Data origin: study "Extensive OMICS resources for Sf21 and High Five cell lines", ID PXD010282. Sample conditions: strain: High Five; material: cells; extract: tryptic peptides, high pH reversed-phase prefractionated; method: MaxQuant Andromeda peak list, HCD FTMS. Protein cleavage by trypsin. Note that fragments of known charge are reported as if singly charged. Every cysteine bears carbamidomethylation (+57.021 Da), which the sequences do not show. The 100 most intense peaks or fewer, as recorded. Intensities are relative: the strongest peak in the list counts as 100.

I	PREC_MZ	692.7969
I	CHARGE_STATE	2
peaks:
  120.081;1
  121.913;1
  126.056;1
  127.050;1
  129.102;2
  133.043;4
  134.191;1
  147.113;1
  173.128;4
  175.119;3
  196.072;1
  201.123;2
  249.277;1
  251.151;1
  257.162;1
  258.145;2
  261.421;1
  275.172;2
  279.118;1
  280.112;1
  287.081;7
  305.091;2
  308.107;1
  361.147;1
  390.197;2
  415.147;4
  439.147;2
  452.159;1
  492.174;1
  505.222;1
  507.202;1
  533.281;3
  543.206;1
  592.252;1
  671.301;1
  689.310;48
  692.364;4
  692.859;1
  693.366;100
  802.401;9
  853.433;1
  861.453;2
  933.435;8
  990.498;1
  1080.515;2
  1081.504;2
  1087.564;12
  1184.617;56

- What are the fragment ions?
    147.113 y1+
  275.172 y2+
  390.197 y3+
  505.222 y4+
  592.252 y5+
  689.310 y6+
  802.401 y7+
  933.435 y8+
  1080.515 y9+
  305.091 b3+
  452.159 b4+
  129.102 y1-H2O+
  257.162 y2-H2O+
  258.145 y2-NH3+
  671.301 y6-H2O+
  127.050 b2-H2O+
  287.081 b3-H2O+
  279.118 FM internal
  280.112 CF-CO internal
  308.107 CF internal
  415.147 PSDD internal
  439.147 CFM internal
  543.206 PSDDQ internal
  120.081 F immonium
  133.043 C(cam) immonium

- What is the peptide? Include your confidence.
  1. GSCFMIPSDDQK (prob. 99%)

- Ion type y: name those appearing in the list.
  y1, y2, y3, y4, y5, y6, y7, y8 and y9.

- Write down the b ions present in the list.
  b3 and b4.

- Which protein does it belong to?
  RRP12-like protein (LOC118274901, A0A9R0EWI9, Spodoptera frugiperda), residues 287 to 298; the same sequence is also encoded elsewhere (other genes: 2).

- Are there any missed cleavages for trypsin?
  No, none.